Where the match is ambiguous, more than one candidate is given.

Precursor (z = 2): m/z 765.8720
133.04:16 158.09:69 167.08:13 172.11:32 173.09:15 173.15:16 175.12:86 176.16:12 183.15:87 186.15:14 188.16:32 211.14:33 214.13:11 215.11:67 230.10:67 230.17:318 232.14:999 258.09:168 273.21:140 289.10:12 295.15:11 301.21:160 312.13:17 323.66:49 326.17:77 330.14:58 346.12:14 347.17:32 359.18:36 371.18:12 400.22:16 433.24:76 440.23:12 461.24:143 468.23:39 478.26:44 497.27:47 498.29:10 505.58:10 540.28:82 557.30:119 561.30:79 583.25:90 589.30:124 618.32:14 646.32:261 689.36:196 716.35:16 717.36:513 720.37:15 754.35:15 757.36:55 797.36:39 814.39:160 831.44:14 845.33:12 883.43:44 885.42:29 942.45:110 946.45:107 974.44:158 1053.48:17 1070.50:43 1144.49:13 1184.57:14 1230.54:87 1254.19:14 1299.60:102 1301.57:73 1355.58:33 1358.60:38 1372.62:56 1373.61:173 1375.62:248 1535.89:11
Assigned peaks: y1 +R (175.12), y2 +G (232.14), y3 +D (347.17), y5 +PI (557.30), y7 +PC(+57.02) (814.39), y8 +A (885.42), y9 +G (942.45), y10 +Q (1070.50), y11 +C(+57.02) (1230.54), b1 +(+229.16)-A (301.21), b2 +C(+57.02) (461.24), b3 +Q (589.30), b4 +G (646.32), b5 +A (717.36), b7 +PC(+57.02) (974.44), b9 +PI (1184.57), b10 +D (1299.60), y1-NH3 (158.09), y2-H2O (214.13), y2-NH3 (215.11), y3-NH3 (330.14), y5-NH3 (540.28), y7-NH3 (797.36), b8-H2O (1053.48), a1 (273.21), a2 (433.24), a3 (561.30), a4 (618.32), a5 (689.36), a7 (946.45), prec-NH3^2+ (757.36), internal PI-CO (183.15), internal PI (211.14), internal PC(+57.02)-CO (230.10), internal PC(+57.02) (258.09), internal C(+57.02)Q (289.10), internal PID (326.17), internal C(+57.02)QG (346.12), internal C(+57.02)PI (371.18), internal PC(+57.02)PI (468.23), internal PC(+57.02)PID (583.25), imm. C(cam) (133.04), whole tag (230.17)
Matches:
- (+229.16)-AC(+57.02)QGAPC(+57.02)PIDGR (very high)
Theoretical neutral mass: 1529.7282 Da
Precursor error: +0.8 ppm
Matched intensity: 81%
Source protein: Thrombospondin-2 (THBS2, P35442)
Measured neutral mass: 1529.729 Da
Residues the ladder does not order: P6-C7, P8-I9

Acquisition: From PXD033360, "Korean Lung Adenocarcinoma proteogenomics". Sample from Homo sapiens. Experimental condition: material: lung tissue; clinical group: never-smoker lung adenocarcinoma without EGFR or ALK alteration; extract: tryptic peptides, high-pH reversed-phase fraction, global proteome; fraction: 22. The peptides result from digestion with trypsin. How were the spectra acquired? On Q Exactive, using HCD.